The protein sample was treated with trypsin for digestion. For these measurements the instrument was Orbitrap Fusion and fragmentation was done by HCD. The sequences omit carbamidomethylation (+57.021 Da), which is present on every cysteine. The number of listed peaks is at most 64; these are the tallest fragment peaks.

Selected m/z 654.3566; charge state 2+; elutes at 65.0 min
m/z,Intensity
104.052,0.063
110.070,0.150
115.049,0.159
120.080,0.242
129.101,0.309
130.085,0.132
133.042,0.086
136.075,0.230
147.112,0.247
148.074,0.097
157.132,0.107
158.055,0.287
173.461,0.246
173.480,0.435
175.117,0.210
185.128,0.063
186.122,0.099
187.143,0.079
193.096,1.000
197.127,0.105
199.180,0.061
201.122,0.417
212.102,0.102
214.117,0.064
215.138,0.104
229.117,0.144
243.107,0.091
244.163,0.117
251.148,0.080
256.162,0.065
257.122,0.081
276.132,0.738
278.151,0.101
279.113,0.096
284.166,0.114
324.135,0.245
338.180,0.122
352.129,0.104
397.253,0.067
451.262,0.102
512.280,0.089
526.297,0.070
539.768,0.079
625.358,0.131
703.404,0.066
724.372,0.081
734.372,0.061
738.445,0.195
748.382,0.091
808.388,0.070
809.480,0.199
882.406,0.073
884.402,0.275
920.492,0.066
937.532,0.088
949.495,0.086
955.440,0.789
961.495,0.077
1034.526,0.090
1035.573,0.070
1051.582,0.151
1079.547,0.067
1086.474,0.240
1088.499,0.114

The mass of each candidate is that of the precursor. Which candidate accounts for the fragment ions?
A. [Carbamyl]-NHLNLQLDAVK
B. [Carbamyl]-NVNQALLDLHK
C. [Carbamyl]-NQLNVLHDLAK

Option B.

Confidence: 90%
Peak annotations: 147.112 (y1) | 284.166 (y2) | 397.253 (y3) | 512.280 (y4) | 625.358 (y5) | 738.445 (y6) | 809.480 (y7) | 937.532 (y8) | 1051.582 (y9) | 526.297 (y9^2) | 158.055 (b1) | 257.122 (b2) | 129.101 (y1-H2O) | 130.085 (y1-NH3) | 110.070 (imm. H)